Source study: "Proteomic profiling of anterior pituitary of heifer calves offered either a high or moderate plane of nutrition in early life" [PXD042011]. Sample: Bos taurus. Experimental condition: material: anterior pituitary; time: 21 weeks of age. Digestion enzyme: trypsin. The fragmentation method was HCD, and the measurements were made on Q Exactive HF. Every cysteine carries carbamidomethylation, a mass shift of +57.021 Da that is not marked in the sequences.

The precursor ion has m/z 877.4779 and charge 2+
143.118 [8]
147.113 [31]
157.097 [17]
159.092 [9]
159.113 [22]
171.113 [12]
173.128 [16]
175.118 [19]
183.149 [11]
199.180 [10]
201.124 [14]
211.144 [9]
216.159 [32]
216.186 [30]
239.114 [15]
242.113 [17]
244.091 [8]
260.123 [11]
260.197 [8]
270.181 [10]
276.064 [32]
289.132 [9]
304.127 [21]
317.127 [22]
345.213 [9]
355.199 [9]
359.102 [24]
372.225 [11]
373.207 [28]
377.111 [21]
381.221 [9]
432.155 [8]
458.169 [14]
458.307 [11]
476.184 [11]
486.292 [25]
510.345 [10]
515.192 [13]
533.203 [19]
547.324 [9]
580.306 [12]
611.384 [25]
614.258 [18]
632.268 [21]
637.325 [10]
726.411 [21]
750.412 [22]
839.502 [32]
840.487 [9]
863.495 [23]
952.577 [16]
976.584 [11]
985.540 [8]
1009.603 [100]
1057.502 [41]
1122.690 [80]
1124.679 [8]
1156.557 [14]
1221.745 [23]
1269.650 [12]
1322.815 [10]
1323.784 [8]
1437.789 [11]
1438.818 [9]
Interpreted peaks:
147.113  y1 +K
260.197  y2 +I
510.345  y4 +HL
611.384  y5 +T
726.411  y6 +D
839.502  y7 +L
952.577  y8 +L
1009.603  y9 +G
1122.690  y10 +L
1221.745  y11 +V
1322.815  y12 +T
157.097  b2 +GV
317.127  b3 +C
432.155  b4 +D
533.203  b5 +T
632.268  b6 +V
515.192  b5-H2O
614.258  b6-H2O
289.132  a3
143.118  internal LG-CO
171.113  internal LG
173.128  internal TV-CO
201.124  internal TV
239.114  internal TH
270.181  internal VLG
276.064  internal CD
359.102  internal CDT-H2O
377.111  internal CDT
476.184  internal VCDT
Peptide: GVCDTVLGLLDTHLIK (confidence 0.99)
Modifications: only the fixed ones | Formula: C77H132N20O24S | Theoretical neutral mass: 1752.9444 Da | Error: -1.8 ppm | Intensity explained: 55% | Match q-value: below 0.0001 | Source protein: 14-3-3 protein sigma (SFN, Q0VC36) | Stretches of unproven order: G1-V2, H13-L14